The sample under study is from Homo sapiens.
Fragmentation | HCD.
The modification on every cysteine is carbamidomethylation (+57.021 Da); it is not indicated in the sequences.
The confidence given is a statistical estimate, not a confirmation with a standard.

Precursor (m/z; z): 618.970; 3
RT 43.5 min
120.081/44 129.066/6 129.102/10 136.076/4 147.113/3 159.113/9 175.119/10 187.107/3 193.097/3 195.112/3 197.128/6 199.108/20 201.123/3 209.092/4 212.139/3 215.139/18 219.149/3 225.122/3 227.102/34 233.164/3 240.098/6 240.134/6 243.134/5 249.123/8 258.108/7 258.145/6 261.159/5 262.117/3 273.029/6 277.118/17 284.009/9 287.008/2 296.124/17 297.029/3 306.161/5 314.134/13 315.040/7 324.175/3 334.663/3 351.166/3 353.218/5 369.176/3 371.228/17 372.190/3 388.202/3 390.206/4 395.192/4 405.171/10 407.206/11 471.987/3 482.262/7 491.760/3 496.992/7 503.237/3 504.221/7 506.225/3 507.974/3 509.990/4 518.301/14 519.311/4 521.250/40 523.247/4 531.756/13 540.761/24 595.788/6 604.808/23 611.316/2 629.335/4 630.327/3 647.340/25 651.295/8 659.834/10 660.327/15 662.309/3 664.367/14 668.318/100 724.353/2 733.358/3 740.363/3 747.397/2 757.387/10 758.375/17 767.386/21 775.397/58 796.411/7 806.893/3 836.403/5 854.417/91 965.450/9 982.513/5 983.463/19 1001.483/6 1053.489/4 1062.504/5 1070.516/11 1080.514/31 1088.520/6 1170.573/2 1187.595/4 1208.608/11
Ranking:
- KEIFEQPESVFNTMR | strong
Mods: none
Explained intensity: 76%
Protein match: Glutamine--fructose-6-phosphate aminotransferase [isomerizing] 2 (GFPT2, O94808)
Location: 328-342
Organism: Homo sapiens
Precursor neutral mass: 1853.888 Da
Ion assignments: 120.081 = imm(F), 159.113 = internal SV-CO, 175.119 = y1, 187.107 = internal SV, 199.108 = internal PE-CO, 209.092 = internal PE-H2O, 215.139 = internal EI-CO, 225.122 = internal EI-H2O, 227.102 = internal PE, 233.164 = internal IF-CO, 240.098 = internal EQ-H2O, 240.134 = b2-H2O, 243.134 = internal EI, 249.123 = internal FE-CO, 258.108 = internal EQ, 258.145 = b2, 261.159 = internal IF, 262.117 = internal FN, 277.118 = internal FE, 296.124 = internal PES-H2O, 306.161 = y2, 314.134 = internal PES, 324.175 = b5^2, 334.663 = y5^2, 353.218 = b3-H2O, 371.228 = b3, 388.202 = b6^2, 407.206 = y3, 503.237 = y4-H2O, 504.221 = y4-NH3, 518.301 = b4, 521.250 = y4, 531.756 = y9-H2O^2, 540.761 = y9^2, 595.788 = y10-H2O^2, 629.335 = b5-H2O, 647.340 = b5, 651.295 = y5-NH3, 668.318 = y5, 757.387 = b6-H2O, 758.375 = b6-NH3, 767.386 = y6, 775.397 = b6, 836.403 = y7-H2O, 854.417 = y7, 965.450 = y8-H2O, 983.463 = y8, 1062.504 = y9-H2O, 1070.516 = b9-H2O, 1080.514 = y9, 1088.520 = b9, 1170.573 = b10-NH3, 1187.595 = b10